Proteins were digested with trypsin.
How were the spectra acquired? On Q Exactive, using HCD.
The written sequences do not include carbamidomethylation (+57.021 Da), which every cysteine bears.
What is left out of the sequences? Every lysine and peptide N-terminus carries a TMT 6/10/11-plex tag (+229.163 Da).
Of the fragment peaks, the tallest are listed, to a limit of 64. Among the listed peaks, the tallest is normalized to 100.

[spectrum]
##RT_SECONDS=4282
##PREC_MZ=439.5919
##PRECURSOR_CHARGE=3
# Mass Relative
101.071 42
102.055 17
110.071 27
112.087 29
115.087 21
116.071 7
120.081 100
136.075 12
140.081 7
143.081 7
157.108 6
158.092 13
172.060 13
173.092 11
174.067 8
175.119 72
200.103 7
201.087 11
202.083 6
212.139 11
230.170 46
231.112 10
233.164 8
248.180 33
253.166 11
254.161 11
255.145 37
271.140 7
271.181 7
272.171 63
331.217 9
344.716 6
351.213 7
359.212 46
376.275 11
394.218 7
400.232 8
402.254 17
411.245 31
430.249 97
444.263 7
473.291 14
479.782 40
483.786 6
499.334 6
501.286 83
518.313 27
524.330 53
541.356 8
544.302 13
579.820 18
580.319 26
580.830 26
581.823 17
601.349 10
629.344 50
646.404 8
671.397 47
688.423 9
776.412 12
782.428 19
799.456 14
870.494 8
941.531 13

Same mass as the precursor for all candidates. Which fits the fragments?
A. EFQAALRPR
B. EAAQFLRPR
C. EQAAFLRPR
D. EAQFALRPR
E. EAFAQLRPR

EAAQFLRPR, choice B. Tally of matched b and y ions: 7 for A, 13 for B, 10 for C, 9 for D and 9 for E.

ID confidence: 0.99
Peak annotations: 175.119 -> y1, 272.171 -> y2, 541.356 -> y4, 271.181 -> y4 2+, 688.423 -> y5, 344.716 -> y5 2+, 444.263 -> y7 2+, 479.782 -> y8 2+, 359.212 -> b1, 430.249 -> b2, 501.286 -> b3, 629.344 -> b4, 776.412 -> b5, 157.108 -> y1-H2O, 158.092 -> y1-NH3, 254.161 -> y2-H2O, 255.145 -> y2-NH3, 411.245 -> y3-NH3, 524.330 -> y4-NH3, 671.397 -> y5-NH3, 799.456 -> y6-NH3, 400.232 -> y6-NH3 2+, 870.494 -> y7-NH3, 941.531 -> y8-NH3, 331.217 -> a1, 402.254 -> a2, 473.291 -> a3, 601.349 -> a4, 115.087 -> int(AA-CO), 143.081 -> int(AA), 200.103 -> int(AQ), 271.140 -> int(AAQ), 101.071 -> imm(Q), 102.055 -> imm(E), 112.087 -> imm(R-NH3), 120.081 -> imm(F), 230.170 -> tag ion